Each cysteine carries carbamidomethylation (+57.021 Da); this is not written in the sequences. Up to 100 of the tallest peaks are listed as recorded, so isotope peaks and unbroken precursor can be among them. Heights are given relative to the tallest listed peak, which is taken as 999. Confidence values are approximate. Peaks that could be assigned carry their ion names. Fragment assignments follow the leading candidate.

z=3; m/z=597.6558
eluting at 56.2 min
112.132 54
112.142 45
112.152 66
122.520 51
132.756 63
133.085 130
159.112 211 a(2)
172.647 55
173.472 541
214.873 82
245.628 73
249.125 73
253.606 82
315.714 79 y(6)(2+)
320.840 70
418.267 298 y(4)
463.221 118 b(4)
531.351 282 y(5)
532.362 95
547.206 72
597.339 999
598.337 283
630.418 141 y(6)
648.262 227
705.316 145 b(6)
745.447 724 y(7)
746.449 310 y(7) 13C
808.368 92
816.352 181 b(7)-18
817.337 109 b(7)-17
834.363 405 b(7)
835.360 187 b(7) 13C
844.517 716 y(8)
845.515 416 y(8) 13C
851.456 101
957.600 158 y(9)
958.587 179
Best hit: SVFEQNEIVDVIGITK - secure
Intensity explained: 57%
Bonds covered: 8 of 15

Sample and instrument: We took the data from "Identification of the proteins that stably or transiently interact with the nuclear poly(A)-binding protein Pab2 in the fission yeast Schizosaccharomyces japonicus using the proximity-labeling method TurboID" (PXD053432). organism=Schizosaccharomyces japonicus. Cells lysed in RIPA buffer; biotinylated proteins captured on streptavidin beads, trypsin-digested, desalted on SOLAµ plates; label-free nanoLC-MS/MS (Easy-nLC 1200, 60-min C18 gradient) on Orbitrap Fusion; MaxQuant search. The sample: material: vegetative cells; genotype: Pab2-TurboID fusion; treatment: bait: Pab2-TurboID proximity labeling; extract: streptavidin enrichment of biotinylated proteins. Proteolysis: trypsin. The spectra come from Orbitrap Fusion, and fragmentation was by HCD.